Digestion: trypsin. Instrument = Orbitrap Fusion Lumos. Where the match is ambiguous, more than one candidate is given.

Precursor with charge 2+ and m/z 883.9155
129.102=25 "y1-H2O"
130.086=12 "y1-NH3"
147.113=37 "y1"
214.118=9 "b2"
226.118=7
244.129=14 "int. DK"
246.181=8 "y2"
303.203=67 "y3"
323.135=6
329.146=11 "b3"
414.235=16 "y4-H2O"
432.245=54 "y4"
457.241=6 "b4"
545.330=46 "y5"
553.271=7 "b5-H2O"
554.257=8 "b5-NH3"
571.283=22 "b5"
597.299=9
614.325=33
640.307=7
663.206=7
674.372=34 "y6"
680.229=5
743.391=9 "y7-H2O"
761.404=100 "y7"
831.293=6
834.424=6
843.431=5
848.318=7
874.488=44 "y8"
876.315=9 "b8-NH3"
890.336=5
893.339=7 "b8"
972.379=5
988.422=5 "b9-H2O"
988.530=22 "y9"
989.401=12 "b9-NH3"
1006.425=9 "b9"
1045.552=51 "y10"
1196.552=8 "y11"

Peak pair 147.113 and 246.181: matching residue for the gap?
Delta = 99.068; match: valine (V) (residue mass 99.068).

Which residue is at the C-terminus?
It is lysine (K).

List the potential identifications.
1. VNDKNC(triox)GNLSEIEGVK | very likely

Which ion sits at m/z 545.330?
The signal at m/z 545.330 corresponds to y5, namely the last 5 residues (IEGVK), charge 1+.

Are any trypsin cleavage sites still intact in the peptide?
1: after K4.

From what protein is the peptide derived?
Peptidase (CUB97_09605, A0A2M8M370), residues 243 to 258 (other genes whose proteins hold it: 7).

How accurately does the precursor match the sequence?
+0.7 ppm, based on a calculated m/z of 883.9149.